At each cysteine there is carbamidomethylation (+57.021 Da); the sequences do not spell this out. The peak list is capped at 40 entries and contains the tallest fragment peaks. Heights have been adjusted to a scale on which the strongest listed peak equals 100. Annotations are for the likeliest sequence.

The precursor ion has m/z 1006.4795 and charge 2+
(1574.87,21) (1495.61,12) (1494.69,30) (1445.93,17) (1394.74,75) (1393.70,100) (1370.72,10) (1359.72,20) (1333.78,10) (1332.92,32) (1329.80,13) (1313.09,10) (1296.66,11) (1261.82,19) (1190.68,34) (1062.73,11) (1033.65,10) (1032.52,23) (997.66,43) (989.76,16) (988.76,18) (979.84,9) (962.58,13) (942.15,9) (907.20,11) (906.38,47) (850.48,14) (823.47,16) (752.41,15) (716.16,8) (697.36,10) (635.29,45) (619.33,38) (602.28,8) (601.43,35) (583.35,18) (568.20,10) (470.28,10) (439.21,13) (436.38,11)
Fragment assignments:
y5 635.29
y8 +SM[Oxidation]Y 1032.52
y10 +TY 1296.66
y11 +P 1393.70
y11(2+) 697.36
y12 +T 1494.69
y15(2+) +LGF 906.38
b6 619.33
b6-H2O 601.43
b9-H2O 962.58
b12-H2O 1359.72
p-H2O(2+) 997.66
b6-H2O iso1 602.28
y8 iso1 1033.65
y11 iso1 1394.74
y12 iso1 1495.61
Likeliest peptide: TVLGFTPTYSM[Oxidation]YPEYAR
Certainty: 90%
Precursor error: +2.4 ppm; Share of listed intensity explained: 59%; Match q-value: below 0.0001; Taxon: Cutibacterium granulosum

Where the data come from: The origin of the sample is Cutibacterium granulosum DSM 20700. The proteins had been digested by trypsin. MS instrument: Orbitrap Fusion Lumos | fragmentation: CID. The fragment scans are low resolution (about ±0.5 m/z).